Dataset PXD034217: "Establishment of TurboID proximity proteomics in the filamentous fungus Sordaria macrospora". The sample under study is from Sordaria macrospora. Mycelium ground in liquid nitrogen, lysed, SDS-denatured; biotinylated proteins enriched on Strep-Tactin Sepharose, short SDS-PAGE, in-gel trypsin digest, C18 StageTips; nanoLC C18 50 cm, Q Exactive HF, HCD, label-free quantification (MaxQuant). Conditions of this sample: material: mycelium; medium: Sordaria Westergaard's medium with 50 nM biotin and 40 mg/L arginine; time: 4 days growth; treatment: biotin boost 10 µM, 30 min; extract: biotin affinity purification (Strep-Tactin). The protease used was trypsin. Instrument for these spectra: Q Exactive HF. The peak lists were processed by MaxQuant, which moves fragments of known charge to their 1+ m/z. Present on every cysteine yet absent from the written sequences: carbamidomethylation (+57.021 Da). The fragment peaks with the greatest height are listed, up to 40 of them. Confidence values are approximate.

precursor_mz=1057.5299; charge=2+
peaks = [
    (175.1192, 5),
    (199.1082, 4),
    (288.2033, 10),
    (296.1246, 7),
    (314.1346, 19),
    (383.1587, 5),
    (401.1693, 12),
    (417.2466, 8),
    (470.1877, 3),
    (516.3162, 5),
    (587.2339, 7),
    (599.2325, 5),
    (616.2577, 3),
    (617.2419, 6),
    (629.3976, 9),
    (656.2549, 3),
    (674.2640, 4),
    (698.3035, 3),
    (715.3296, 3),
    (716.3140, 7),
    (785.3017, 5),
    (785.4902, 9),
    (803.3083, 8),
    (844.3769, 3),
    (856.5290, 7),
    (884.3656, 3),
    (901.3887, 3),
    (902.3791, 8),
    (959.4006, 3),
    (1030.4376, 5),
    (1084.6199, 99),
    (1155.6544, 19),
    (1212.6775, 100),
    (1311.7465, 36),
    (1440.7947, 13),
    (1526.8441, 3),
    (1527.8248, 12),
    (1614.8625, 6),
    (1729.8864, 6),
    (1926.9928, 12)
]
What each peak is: 175.12 [y1], 288.20 [y2], 417.25 [y3], 516.32 [y4], 629.40 [y5], 785.49 [y7], 856.53 [y8], 1084.62 [y10], 1155.65 [y11], 1212.68 [y12], 1311.75 [y13], 1440.79 [y14], 1527.82 [y15], 1614.86 [y16], 1729.89 [y17], 587.23 [b6], 674.26 [b7], 803.31 [b8], 902.38 [b9], 959.40 [b10], 1030.44 [b11], 656.25 [b7-H2O], 785.30 [b8-H2O], 884.37 [b9-H2O], 199.11 [internal PT], 296.12 [internal DPT-H2O], 314.13 [internal DPT], 401.17 [internal PTDS], 617.24 [internal PTDSSQ[+0.9840]]
Shortlist:
* ADPTDSSQ[+0.9840]VGAPMAGVLVELR, probability 99%
Mods: deamidation on Q8
Intensity explained: 90%
Cleavages seen: 15 of 20
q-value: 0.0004
Protein: Pyruvate carboxylase (SMACR_05967, A0A8S8ZUM7)
Species: Sordaria macrospora